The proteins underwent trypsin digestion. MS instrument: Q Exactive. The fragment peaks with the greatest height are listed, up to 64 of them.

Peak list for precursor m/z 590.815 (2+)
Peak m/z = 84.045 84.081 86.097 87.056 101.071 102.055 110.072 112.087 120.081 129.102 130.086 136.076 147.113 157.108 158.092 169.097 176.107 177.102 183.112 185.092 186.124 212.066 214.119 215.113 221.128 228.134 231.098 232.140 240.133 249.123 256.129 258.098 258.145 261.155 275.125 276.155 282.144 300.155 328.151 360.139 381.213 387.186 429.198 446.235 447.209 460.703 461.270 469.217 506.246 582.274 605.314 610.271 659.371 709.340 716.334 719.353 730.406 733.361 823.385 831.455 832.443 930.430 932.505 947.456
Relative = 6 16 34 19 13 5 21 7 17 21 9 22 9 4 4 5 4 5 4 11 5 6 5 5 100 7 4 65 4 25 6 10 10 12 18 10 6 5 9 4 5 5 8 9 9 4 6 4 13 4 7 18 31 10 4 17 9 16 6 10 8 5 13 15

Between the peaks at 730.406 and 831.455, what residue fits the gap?
Measured gap 101.049 versus residue mass 101.048: a match to threonine (T).

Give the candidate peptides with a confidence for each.
TFTTAPTTVNK (confidence 0.99)

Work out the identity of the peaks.
imm(K-NH3) 84.08, imm(N) 87.06, imm(F) 120.08, y1-H2O 129.10, y1-NH3 130.09, y1 147.11, a2 221.13, b2 249.12, y2 261.16, internal PTT-H2O 282.14, internal PTT 300.16, y4 461.27, y6 659.37, y7 730.41, y8 831.46, y9 932.51
Apparently also in the isolation window: HHATYVNNLNVTEEK [z=3] - b2 275.13, y2 276.16, b4 447.21, y4 506.25, y5 605.31, b5 610.27, b6 709.34, y6 719.35, b7 823.39, y7 832.44